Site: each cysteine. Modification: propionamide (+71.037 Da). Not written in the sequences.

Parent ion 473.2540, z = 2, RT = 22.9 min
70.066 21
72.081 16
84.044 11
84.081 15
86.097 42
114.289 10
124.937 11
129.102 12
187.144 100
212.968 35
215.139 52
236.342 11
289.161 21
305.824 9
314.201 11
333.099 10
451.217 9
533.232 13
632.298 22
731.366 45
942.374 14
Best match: TIVVEDNR
Estimated confidence: 99%
Runners-up: none
Modifications: none; Elemental formula: C39H68N12O15; Mass error: +0.8 ppm; Share of listed intensity explained: 66%; Bonds covered: 4 of 7; Protein match: Mitochondrial import inner membrane translocase subunit Tim21 (TIMM21, Q3SZV6); Position in protein: 236-243; Protein's organism: Bos taurus
Peak assignments: 72.081 (imm. V), 84.044 (imm. E-18), 86.097 (imm. L/I), 187.144 (a2), 215.139 (b2), 289.161 (y2), 533.232 (y4), 632.298 (y5), 731.366 (y6)

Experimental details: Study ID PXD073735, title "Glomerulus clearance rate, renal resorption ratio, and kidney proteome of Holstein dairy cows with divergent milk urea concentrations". Source organism: Bos taurus. Peptides were produced with trypsin as the protease. What were the spectra measured on? Q Exactive HF.